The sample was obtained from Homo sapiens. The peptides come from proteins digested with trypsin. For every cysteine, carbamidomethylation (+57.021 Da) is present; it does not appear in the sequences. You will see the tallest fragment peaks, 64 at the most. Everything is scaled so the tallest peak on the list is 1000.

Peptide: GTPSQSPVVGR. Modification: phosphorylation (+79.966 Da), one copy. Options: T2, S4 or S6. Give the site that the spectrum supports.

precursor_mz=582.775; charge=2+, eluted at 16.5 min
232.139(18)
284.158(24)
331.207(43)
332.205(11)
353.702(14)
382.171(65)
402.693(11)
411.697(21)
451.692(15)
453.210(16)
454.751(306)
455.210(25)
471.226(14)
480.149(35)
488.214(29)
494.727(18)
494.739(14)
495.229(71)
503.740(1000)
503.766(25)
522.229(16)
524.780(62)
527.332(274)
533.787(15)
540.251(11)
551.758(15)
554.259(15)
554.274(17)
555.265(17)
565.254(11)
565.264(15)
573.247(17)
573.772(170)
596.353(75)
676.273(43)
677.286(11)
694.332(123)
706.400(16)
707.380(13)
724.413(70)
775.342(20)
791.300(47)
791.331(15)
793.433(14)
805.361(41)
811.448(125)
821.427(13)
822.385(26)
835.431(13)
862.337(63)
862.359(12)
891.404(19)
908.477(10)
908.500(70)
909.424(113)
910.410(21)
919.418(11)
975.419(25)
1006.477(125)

Modification at S6 explains y7²⁺ at 411.697, y6 at 694.332 and y7 at 822.385; modification at S4 does not. Evidence: y9²⁺ at 503.740, y6 at 694.332 and y9 at 1006.477. Fits S6. Does not fit T2. Localized to S6: GTPSQS[+79.9663]PVVGR.

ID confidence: very high
Matched peaks: 232.139 [y2]; 331.207 [y3]; 402.693 [y7-H2O²⁺]; 411.697 [y7²⁺]; 453.210 [b5-H2O]; 454.751 [y9-H3PO4²⁺]; 455.210 [y8²⁺]; 471.226 [b5]; 480.149 [internal-PSQS[+79.9663]]; 494.739 [y9-H2O²⁺]; 495.229 [y9-NH3²⁺]; 503.740 [y9²⁺]; 527.332 [y5]; 533.787 [prec-H3PO4²⁺]; 540.251 [b6-H3PO4]; 554.259 [y10²⁺]; 573.772 [prec-H2O²⁺]; 596.353 [y6-H3PO4]; 676.273 [internal-PSQS[+79.9663]PV]; 694.332 [y6]; 724.413 [y7-H3PO4]; 805.361 [y7-NH3]; 811.448 [y8-H3PO4]; 822.385 [y7]; 835.431 [b9-H3PO4]; 891.404 [y8-H2O]; 908.500 [y9-H3PO4]; 909.424 [y8]; 1006.477 [y9]